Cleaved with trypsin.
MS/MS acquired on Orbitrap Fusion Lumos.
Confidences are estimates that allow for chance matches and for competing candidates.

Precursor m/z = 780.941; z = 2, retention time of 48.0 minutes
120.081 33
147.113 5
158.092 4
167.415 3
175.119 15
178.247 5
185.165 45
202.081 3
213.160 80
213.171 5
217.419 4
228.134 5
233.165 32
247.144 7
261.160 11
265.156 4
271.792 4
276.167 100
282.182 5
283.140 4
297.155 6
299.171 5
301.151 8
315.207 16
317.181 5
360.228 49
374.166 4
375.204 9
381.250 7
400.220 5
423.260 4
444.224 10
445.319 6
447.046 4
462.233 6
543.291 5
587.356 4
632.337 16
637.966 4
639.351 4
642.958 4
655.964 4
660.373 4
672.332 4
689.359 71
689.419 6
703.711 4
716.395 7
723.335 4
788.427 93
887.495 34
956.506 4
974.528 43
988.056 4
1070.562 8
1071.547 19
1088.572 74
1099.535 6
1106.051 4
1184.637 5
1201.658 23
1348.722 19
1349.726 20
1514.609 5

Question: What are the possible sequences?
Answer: {"LVFINSVVGGAIDTR": "very high, 99%"}

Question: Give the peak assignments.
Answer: Imm-F at 120.08; y1-NH3 at 158.09; y1 at 175.12; a2 at 185.17; internal NS at 202.08; b2 at 213.16; internal IN at 228.13; internal FI-CO at 233.17; internal VF at 247.14; internal FI at 261.16; y2 at 276.17; internal NSV-H2O at 283.14; internal GGAI at 299.17; internal NSV at 301.15; b3 at 360.23; y3-NH3 at 374.17; internal FIN at 375.20; internal NSVV at 400.22; internal FINS at 462.23; b5 at 587.36; y6 at 632.34; y7-NH3 at 672.33; y7 at 689.36; y8 at 788.43; y9 at 887.50; y10 at 974.53; y11-H2O at 1070.56; y11-NH3 at 1071.55; y11 at 1088.57; y12-NH3 at 1184.64; y12 at 1201.66; y13 at 1348.72; y13 isotope at 1349.73

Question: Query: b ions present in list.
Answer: b2, b3 and b5.